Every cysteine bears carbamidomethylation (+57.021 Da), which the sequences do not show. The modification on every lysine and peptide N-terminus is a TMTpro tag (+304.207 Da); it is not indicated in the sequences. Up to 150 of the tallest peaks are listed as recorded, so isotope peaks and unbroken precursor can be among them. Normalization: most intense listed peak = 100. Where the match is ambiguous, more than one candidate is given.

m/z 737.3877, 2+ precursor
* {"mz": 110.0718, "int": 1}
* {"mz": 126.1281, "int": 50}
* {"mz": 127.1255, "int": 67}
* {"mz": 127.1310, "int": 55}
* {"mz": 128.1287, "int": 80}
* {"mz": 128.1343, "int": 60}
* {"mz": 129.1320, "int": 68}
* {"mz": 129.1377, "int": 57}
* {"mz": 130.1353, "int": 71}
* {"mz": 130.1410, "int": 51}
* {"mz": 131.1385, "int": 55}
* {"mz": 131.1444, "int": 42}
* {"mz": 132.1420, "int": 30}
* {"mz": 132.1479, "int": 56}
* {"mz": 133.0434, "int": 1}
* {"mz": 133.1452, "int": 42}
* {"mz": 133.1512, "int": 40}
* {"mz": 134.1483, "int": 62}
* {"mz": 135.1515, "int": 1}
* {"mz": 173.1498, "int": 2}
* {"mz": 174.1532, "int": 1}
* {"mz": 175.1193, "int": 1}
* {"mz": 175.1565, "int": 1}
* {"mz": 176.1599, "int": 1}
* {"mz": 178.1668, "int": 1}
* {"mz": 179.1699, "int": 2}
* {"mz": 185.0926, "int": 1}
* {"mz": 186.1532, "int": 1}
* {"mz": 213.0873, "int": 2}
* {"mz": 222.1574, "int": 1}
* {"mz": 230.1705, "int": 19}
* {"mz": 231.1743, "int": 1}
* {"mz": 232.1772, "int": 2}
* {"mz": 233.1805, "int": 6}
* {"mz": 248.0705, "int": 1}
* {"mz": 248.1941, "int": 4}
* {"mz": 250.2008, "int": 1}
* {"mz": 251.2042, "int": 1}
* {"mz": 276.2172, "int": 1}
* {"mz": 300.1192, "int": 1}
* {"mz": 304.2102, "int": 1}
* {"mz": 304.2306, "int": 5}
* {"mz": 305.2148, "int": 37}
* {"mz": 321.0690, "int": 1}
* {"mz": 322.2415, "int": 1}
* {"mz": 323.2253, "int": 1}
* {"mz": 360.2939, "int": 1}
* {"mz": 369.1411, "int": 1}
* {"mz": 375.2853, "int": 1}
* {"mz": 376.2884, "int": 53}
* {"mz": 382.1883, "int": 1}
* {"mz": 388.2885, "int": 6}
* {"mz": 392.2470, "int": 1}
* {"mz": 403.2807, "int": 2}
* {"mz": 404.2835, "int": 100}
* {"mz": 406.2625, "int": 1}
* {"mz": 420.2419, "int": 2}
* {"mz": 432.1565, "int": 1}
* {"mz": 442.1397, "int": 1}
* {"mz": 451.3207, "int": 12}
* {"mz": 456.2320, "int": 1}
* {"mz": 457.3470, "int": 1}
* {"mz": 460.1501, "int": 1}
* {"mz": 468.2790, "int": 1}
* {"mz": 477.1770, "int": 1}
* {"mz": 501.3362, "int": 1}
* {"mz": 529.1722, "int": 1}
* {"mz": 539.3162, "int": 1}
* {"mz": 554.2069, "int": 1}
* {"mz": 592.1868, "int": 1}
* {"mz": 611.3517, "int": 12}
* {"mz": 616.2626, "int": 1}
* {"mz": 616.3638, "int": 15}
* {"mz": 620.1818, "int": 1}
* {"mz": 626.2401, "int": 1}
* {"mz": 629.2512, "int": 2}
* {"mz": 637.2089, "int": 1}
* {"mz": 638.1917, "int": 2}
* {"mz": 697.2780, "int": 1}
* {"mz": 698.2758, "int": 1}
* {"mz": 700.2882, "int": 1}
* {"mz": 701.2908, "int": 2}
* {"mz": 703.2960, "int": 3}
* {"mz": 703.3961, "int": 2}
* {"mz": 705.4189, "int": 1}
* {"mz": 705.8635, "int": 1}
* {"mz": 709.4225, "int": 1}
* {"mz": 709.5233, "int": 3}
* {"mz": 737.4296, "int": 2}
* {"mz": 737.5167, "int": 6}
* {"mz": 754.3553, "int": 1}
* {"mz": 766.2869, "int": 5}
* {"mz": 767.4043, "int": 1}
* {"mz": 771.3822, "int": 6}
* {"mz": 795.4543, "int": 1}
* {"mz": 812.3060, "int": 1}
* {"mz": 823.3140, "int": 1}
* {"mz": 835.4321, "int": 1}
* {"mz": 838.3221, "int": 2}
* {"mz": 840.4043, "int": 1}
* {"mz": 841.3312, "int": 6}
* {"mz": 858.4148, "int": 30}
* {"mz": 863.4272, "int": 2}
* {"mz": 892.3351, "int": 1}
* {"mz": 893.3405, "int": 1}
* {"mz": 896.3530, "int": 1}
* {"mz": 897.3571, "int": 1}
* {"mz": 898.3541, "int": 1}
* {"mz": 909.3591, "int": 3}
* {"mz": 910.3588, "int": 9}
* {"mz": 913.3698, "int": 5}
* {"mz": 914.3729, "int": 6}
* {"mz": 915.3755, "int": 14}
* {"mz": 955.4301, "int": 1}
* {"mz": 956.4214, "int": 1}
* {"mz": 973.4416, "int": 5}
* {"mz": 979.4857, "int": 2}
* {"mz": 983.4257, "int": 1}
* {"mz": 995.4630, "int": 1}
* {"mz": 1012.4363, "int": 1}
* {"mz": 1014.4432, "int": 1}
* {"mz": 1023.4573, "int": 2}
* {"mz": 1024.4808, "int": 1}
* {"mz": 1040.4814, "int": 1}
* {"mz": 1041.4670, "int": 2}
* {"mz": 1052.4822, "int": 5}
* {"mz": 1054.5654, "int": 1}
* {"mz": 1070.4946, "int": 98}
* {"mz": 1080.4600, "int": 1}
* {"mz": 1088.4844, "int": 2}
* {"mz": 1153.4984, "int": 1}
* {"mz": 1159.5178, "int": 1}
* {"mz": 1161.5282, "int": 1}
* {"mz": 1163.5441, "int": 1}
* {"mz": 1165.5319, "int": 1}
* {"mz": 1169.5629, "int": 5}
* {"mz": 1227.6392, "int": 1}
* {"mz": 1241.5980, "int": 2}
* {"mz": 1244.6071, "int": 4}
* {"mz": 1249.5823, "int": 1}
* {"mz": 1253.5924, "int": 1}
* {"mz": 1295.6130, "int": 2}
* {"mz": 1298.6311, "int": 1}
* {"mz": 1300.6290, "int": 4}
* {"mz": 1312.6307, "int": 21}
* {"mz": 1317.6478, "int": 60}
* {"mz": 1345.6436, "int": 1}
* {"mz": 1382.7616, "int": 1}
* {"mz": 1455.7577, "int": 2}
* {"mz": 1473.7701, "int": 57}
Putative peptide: VPDSCCK - 0.99
PTMs: only the fixed ones
Precursor error: -0.3 ppm
Bonds covered: 6 of 6
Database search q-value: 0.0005
Source protein: Tetraspanin (CD151, A0A9F2QYX8)
Residues: 179-185
Species: Python bivittatus
Order not fixed by the main ion series: none
Fragment matches: 451.3207 y1, 611.3517 y2, 771.3822 y3, 858.4148 y4, 973.4416 y5, 1070.4946 y6, 404.2835 b1, 501.3362 b2, 616.3638 b3, 703.3961 b4, 863.4272 b5, 1023.4573 b6, 754.3553 y3-NH3, 840.4043 y4-H2O, 955.4301 y5-H2O, 956.4214 y5-NH3, 1052.4822 y6-H2O, 376.2884 a1, 835.4321 a5, 995.4630 a6, 1473.7701 parent, 185.0926 int(PD-CO), 213.0873 int(PD), 248.0705 int(SC), 300.1192 int(PDS), 321.0690 int(CC), 460.1501 int(PDSC), 620.1818 int(PDSCC), 133.0434 Imm-C(cam), 305.2148 intact tag, 126.1281 reporter ion, 127.1255 reporter ion, 127.1310 reporter ion, 128.1287 reporter ion, 128.1343 reporter ion, 129.1320 reporter ion, 129.1377 reporter ion, 130.1353 reporter ion, 130.1410 reporter ion, 131.1385 reporter ion, 131.1444 reporter ion, 132.1420 reporter ion, 132.1479 reporter ion, 133.1452 reporter ion, 133.1512 reporter ion, 134.1483 reporter ion, 135.1515 reporter ion

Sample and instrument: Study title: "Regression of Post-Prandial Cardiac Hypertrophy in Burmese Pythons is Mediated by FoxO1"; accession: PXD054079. Organism of origin: Python bivittatus. Recorded for this sample: material: heart ventricle tissue; mixed: pooled feeding timepoints (TMT multiplex). Cleavage enzyme: trypsin. Spectra were acquired on Q Exactive HF-X. Fragment m/z values are singly charged equivalents where a charge could be assigned, and as recorded otherwise.